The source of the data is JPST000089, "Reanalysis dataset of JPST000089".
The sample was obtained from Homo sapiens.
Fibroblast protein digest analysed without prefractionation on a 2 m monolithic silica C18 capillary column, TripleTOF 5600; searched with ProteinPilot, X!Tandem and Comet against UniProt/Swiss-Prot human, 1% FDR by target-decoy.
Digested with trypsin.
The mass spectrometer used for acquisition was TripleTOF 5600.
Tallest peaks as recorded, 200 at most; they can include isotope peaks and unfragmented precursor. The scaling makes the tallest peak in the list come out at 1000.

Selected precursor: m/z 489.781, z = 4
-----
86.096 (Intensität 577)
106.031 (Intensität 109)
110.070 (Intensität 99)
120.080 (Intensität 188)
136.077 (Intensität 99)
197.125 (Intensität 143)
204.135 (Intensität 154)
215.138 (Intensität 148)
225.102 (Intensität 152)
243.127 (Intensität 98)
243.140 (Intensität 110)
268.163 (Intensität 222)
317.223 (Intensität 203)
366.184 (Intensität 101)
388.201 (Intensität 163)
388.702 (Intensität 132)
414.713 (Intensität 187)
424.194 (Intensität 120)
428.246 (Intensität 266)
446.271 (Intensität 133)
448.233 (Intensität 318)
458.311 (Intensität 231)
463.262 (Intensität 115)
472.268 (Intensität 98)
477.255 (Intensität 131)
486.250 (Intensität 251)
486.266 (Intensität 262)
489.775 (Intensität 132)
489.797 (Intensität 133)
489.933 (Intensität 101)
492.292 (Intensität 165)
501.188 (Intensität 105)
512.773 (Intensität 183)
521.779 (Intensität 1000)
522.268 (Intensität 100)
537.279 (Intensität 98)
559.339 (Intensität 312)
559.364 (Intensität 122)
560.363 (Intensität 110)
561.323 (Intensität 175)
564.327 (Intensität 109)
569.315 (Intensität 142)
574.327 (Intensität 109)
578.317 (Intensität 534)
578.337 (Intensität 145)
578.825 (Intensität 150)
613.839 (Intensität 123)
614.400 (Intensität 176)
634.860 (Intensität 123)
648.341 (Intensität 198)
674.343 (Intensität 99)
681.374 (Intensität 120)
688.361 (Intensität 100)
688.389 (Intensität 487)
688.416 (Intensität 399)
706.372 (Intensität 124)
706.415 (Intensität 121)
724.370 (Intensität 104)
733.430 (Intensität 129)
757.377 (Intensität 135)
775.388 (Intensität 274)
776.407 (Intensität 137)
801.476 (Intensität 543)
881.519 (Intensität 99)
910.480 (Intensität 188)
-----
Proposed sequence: HSAQIHTPVAIIELELGK (confidence 99%)
Theoretical neutral mass: 1955.0840 Da
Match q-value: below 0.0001
From protein: COMM domain-containing protein 1 (COMMD1, Q8N668)
Fragment assignments: 86.096 = Imm-L/I; 110.070 = Imm-H; 204.135 = y2; 225.102 = b2; 317.223 = y3; 388.201 = b7++; 388.702 = b7++ iso1; 424.194 = b4; 428.246 = y4-H2O; 446.271 = y4; 477.255 = b9-H2O++; 486.250 = b9++; 512.773 = b10-H2O++; 521.779 = b10++; 537.279 = b5; 559.339 = y5; 569.315 = b11-H2O++; 578.317 = b11++; 634.860 = b12++; 674.343 = b6; 688.389 = y6; 757.377 = b7-H2O; 775.388 = b7; 801.476 = y7